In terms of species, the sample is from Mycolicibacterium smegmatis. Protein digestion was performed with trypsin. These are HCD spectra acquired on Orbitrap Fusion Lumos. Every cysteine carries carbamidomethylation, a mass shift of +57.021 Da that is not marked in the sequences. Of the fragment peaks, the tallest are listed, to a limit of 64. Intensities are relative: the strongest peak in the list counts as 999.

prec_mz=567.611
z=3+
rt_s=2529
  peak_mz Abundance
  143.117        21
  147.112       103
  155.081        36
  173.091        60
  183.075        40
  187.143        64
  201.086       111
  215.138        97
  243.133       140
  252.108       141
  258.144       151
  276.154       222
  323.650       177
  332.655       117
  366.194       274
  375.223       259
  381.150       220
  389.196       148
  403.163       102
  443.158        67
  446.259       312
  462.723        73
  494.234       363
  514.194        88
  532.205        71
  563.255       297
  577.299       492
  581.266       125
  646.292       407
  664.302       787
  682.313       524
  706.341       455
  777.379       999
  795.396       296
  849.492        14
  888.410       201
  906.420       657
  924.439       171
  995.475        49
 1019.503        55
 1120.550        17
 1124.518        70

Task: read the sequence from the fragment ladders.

In neutral form, the 3+ precursor at m/z 567.611 has a mass of 1699.811 Da.

y series (read from the C-terminus; start 19.018, water plus a proton):
y1 147.112: +128.094 = K
y2 276.154: +129.042 = E
y3 375.223: +99.069 = V
y4 446.259: +71.036 = A
y5 577.299: +131.040 = M
y6 706.341: +129.042 = E
y7 777.379: +71.038 = A
y8 906.420: +129.041 = E
y9 1019.503: +113.083 = L/I
y10 1120.550: +101.047 = T
Whole peptide (MH+) minus the last y ion: 580.27 = a stretch of undetermined residues

b series, N-terminal end first, starting from the mass of a proton (1.007):
b2 252.108: +251.101 = perhaps H + N (order unknown)
b3 381.150: +129.042 = E
b4 494.234: +113.084 = L/I
b5 581.266: +87.032 = S
b6 682.313: +101.047 = T
b7 795.396: +113.083 = L/I
b8 924.439: +129.043 = E
b9 995.475: +71.036 = A
b10 1124.518: +129.043 = E

Partial sequence: [251.101]ELSTLEAEMAVEK. Leu and Ile weigh the same, so both are written L.

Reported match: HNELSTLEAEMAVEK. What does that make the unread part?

251.101 = HN (calculated 251.102)
The whole peptide comes to 1699.809 Da, against 1699.811 measured.

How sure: confident, 99%
Fragment annotation: 147.112 is y1; 173.091 is int(EA-CO); 183.075 is int(EA-H2O); 187.143 is int(TL-CO); 201.086 is int(EA); 215.138 is int(TL); 243.133 is int(EL); 252.108 is b2; 258.144 is y2-H2O; 276.154 is y2; 332.655 is b6-H2O++; 375.223 is y3; 381.150 is b3; 389.196 is y7++; 403.163 is int(AEMA); 446.259 is y4; 462.723 is b8++; 494.234 is b4; 563.255 is b5-H2O; 577.299 is y5; 581.266 is b5; 664.302 is b6-H2O; 682.313 is b6; 706.341 is y6; 777.379 is y7; 795.396 is b7; 888.410 is y8-H2O; 906.420 is y8; 924.439 is b8; 995.475 is b9; 1019.503 is y9; 1120.550 is y10; 1124.518 is b10